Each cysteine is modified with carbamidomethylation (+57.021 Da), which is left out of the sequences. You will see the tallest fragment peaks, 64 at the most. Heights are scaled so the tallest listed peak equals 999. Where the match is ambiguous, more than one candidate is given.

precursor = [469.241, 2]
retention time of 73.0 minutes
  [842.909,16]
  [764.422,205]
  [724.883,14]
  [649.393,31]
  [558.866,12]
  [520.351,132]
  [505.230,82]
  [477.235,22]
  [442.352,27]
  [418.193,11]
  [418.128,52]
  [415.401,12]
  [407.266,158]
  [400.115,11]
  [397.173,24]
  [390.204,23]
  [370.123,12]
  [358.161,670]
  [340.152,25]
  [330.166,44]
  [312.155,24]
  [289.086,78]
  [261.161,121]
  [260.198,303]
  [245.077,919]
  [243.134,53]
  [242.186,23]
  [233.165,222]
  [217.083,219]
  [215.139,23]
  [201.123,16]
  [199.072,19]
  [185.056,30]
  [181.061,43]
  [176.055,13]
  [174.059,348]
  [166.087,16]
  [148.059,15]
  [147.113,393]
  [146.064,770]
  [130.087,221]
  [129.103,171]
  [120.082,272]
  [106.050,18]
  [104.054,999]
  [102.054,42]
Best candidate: [Acetyl]-MDELFIK
Confidence: near certain
Mods: acetylation on the N-terminus
Molecular formula: C43H68N8O13S
Monoisotopic mass: 936.4627 Da
Intensity explained: 94%
Protein: Acyl carrier protein (acpP, A0A0B7GWF3)
Neutral mass: 936.467 Da
Order not shown by the fragments: none
What each peak is: 102.054 is imm(E), 104.054 is imm(M), 120.082 is imm(F), 129.103 is y1-H2O, 130.087 is y1-NH3, 146.064 is a1, 147.113 is y1, 174.059 is b1, 215.139 is internal EL-CO, 217.083 is internal DE-CO, 233.165 is internal LF-CO, 242.186 is y2-H2O, 243.134 is internal EL, 245.077 is internal DE, 260.198 is y2, 261.161 is internal LF, 289.086 is b2, 340.152 is internal DEL-H2O, 358.161 is internal DEL, 390.204 is internal ELF, 400.115 is b3-H2O, 407.266 is y3, 418.128 is b3, 505.230 is internal DELF, 520.351 is y4, 649.393 is y5, 764.422 is y6

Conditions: Experimental condition: material: cell pellet. Proteins were cut into peptides with trypsin. Mass spectrometer used: Q Exactive.